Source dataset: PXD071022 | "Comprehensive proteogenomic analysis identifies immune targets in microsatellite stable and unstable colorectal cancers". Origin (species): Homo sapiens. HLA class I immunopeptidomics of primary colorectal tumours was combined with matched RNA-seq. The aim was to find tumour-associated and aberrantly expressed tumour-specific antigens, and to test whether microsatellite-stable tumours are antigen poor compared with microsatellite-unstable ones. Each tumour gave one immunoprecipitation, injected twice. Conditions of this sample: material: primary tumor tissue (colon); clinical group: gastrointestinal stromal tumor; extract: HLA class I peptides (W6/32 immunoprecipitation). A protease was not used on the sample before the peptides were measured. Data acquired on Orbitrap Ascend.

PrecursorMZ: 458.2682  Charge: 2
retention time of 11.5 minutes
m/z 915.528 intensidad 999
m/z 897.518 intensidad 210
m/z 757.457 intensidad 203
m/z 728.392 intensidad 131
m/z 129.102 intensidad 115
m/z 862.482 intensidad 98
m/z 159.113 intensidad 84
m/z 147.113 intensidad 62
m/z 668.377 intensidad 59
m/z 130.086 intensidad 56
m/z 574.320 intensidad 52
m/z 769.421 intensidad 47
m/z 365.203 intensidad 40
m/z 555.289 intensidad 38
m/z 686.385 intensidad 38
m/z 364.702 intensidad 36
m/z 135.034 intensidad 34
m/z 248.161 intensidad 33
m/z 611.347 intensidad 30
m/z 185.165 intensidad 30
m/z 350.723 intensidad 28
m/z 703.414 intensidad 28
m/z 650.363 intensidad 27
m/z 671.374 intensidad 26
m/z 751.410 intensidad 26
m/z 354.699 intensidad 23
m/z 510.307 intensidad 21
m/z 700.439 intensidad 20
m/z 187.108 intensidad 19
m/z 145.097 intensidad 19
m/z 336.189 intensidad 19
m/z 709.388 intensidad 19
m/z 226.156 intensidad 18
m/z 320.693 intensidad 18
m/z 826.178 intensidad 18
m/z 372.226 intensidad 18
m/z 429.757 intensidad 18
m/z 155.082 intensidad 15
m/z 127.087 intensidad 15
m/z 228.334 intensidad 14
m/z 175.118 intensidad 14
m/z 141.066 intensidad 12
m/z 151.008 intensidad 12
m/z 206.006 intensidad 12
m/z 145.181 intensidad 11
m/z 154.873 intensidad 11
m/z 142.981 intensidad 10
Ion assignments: 129.102 = y1-H2O, 130.086 = y1-NH3, 141.066 = b2-H2O, 147.113 = y1, 248.161 = y2, 350.723 = y6++, 429.757 = y8++, 555.289 = b6, 650.363 = b7-H2O, 668.377 = b7, 700.439 = y6, 751.410 = b8-H2O, 757.457 = y7, 769.421 = b8, 915.528 = parent
First choice: GTGPKNITK
Match confidence: 99%
Formula: C39H70N12O13 | Cleavages seen: 6 of 8 | Protein's organism: Homo sapiens | Observed mass: 914.522 Da | Order not fixed by the main ion series: P4-N6